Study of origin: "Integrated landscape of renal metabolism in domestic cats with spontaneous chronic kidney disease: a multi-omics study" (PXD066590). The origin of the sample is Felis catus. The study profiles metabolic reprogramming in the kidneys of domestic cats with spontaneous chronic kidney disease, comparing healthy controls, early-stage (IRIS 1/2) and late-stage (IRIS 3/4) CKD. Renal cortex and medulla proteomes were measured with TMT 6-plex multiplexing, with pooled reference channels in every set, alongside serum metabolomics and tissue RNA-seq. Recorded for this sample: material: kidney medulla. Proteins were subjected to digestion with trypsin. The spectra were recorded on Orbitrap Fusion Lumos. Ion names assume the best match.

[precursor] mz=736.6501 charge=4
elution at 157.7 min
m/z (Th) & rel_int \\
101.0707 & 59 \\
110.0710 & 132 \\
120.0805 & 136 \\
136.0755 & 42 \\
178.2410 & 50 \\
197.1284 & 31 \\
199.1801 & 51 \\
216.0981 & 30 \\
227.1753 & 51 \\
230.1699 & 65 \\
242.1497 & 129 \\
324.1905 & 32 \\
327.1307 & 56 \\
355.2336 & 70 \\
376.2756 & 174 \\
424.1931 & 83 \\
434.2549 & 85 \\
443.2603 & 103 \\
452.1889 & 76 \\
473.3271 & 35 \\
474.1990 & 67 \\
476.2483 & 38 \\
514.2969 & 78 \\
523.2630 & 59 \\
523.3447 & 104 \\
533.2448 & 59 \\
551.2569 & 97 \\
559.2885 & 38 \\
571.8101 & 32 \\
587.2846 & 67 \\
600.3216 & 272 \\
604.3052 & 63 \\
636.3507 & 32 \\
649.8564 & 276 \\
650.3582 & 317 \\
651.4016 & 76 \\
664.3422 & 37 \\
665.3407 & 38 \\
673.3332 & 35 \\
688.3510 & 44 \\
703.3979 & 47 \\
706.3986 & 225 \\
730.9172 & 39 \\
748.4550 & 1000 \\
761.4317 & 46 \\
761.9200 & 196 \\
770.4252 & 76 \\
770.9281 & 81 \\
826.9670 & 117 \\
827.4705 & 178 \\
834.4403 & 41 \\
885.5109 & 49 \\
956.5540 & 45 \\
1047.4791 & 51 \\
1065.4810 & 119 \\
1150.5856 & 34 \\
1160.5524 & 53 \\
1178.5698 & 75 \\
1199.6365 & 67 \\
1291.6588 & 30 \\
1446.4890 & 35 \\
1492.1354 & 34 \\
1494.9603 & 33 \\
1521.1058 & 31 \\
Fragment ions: {"101.0707": "a(1)", "110.0710": "Imm-H", "120.0805": "Imm-F", "199.1801": "internal LI-CO", "216.0981": "b(2)", "227.1753": "internal LI", "230.1699": "intact tag", "242.1497": "internal LQ", "327.1307": "b(4)-NH3", "355.2336": "internal ILQ", "376.2756": "y(1)", "443.2603": "y(5)(2+)", "474.1990": "b(5)-NH3", "514.2969": "y(7)(2+)", "523.3447": "y(2)", "571.8101": "y(8)(2+)", "587.2846": "b(6)-NH3", "600.3216": "y(9)(2+)", "604.3052": "b(6)", "649.8564": "y(10)(2+)", "650.3582": "y(10)(2+) isotope", "651.4016": "y(3)", "673.3332": "b(7)-H2O", "706.3986": "y(11)(2+)", "748.4550": "y(4)", "761.9200": "y(12)-NH3(2+)", "770.4252": "y(12)(2+)", "770.9281": "y(12)(2+) isotope", "826.9670": "y(13)(2+)", "827.4705": "y(13)(2+) isotope", "885.5109": "y(5)", "956.5540": "y(6)", "1047.4791": "b(11)-H2O", "1065.4810": "b(11)", "1160.5524": "b(12)-H2O", "1178.5698": "b(12)", "1199.6365": "y(9)", "1291.6588": "b(13)"}
Peptide call: QSGAFLSTSEGLILQLVGDAAHPQFK(tmt), probability 0.99
Mods: a TMT 6/10/11-plex tag on K26; Elemental formula: C130[13C]4H212N33[15N]O40; Calculated monoisotopic mass: 2942.5705 Da; Error: +0.3 ppm; Matched intensity: 80%; Backbone bonds with an ion: 17 of 25; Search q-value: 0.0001; Residues the ladder does not order: Q1-S2, G3-L6, S7-G11